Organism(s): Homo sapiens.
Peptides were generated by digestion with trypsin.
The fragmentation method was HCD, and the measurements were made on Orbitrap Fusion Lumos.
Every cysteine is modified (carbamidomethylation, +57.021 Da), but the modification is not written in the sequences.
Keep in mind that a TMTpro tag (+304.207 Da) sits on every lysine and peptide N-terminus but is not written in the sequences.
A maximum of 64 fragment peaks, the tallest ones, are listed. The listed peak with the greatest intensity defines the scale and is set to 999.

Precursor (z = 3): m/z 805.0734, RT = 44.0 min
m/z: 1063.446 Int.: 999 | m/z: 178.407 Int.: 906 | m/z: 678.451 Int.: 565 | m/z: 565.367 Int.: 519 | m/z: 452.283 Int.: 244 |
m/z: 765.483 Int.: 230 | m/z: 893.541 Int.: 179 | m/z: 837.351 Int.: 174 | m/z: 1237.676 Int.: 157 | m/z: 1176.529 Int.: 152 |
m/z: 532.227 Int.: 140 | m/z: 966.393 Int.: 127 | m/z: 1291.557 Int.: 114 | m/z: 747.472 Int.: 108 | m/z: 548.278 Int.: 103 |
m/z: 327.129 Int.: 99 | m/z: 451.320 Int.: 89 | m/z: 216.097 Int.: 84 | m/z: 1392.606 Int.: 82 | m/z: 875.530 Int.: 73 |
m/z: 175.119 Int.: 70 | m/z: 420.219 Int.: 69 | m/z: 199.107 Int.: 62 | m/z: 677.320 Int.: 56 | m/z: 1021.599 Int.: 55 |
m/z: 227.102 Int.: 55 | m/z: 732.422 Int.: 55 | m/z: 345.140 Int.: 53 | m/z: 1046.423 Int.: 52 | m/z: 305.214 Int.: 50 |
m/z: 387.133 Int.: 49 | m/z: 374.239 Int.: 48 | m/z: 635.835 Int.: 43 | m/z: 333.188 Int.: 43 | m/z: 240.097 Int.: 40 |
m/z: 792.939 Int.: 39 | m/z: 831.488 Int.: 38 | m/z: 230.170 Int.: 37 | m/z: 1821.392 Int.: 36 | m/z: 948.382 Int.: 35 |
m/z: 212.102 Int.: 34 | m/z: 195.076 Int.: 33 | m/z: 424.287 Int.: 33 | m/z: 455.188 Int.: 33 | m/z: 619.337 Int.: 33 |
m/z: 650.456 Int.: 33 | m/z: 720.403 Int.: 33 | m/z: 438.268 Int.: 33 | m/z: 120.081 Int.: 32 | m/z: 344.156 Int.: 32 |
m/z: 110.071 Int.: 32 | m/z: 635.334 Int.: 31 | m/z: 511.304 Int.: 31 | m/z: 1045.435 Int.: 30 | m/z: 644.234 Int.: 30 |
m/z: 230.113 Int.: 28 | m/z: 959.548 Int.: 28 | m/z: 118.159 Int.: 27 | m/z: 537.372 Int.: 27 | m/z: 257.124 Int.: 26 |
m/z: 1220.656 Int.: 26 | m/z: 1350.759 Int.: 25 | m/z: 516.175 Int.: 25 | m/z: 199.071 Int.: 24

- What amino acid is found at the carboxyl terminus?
  R (arginine).

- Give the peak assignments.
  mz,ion
1063.446,y9
678.451,b3
565.367,b2
452.283,b1
765.483,b4
893.541,b5
837.351,y7
1237.676,b8
1176.529,y10
532.227,y9^2
966.393,y8
1291.557,y11
747.472,b4-18
548.278,y5
327.129,internal-QTD-18
216.097,internal-SQ
1392.606,y12
875.530,b5-18
175.119,y1
420.219,y4
199.107,internal-PE-28
677.320,y6
1021.599,b6
227.102,internal-PE
345.140,internal-QTD
1046.423,y9-17
305.214,intact tag
387.133,internal-PEC
333.188,y3
948.382,y8-18
212.102,internal-QT-18
424.287,a1
650.456,a3
120.081,Imm-F
344.156,internal-SQQ
1045.435,y9-18
644.234,internal-PECEQ
230.113,internal-QT
537.372,a2
257.124,internal-QQ
1220.656,b8-17
1350.759,b9
516.175,internal-PECE

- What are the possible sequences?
  1. FLLSQQTDLPECEQSSAR (99%)

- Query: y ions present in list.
  y1, y3, y4, y5, y6, y7, y8, y9, y10, y11 and y12.

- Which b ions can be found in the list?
  b1, b2, b3, b4, b5, b6, b8 and b9.